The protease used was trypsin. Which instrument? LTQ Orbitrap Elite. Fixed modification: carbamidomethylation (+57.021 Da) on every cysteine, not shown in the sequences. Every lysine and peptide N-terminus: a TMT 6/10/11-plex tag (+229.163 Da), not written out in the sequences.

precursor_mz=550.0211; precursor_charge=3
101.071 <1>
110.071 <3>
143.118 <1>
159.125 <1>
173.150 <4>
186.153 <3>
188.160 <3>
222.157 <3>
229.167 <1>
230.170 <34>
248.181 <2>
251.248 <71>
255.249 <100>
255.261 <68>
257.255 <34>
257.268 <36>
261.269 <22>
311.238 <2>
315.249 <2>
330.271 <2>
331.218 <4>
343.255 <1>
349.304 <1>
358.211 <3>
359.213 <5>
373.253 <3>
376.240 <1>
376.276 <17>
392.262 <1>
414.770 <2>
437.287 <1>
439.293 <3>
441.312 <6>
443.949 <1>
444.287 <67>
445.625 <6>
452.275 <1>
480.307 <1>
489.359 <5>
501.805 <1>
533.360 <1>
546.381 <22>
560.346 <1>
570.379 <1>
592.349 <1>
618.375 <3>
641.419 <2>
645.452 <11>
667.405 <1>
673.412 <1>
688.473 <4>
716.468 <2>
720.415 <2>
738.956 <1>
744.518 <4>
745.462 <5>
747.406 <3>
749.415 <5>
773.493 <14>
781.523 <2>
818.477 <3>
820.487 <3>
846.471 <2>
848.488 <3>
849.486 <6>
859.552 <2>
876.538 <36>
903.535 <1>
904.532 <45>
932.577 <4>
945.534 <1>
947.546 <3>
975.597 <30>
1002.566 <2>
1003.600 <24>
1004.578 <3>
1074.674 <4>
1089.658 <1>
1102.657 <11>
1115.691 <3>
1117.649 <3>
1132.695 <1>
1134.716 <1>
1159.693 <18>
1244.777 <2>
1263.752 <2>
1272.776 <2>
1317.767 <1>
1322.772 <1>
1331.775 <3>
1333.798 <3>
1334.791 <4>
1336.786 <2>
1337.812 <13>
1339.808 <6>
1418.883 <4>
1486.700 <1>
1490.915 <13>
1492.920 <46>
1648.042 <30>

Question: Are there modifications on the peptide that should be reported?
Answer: None.

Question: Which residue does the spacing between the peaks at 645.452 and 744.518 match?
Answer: The separation is 99.066, consistent with valine (V) at residue mass 99.068.

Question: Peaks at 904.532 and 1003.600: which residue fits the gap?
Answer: Observed difference: 99.068. Matching residue: valine (V). Residue mass: 99.068.

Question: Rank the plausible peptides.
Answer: {"EKGMVVGIK": "99%"}

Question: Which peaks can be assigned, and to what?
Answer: tag ion 230.17; a1 331.22; b1 359.21; y1 376.28; y2 489.36; y3 546.38; y4 645.45; a2 688.47; b2 716.47; y5 744.52; b3 773.49; a4 876.54; b4 904.53; y7 932.58; b5 1003.60; b7 1159.69; a8 1244.78; b8 1272.78; precursor 1648.04

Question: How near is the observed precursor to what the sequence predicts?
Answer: Theoretical m/z 550.0193; mass error +3.2 ppm.

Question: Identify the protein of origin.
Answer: Fructose-bisphosphate aldolase (A0A3Q2EIU3), residues 100 to 108; it is shared, with other genes numbering 1.

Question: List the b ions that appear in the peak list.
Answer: b1, b2, b3, b4, b5, b7 and b8.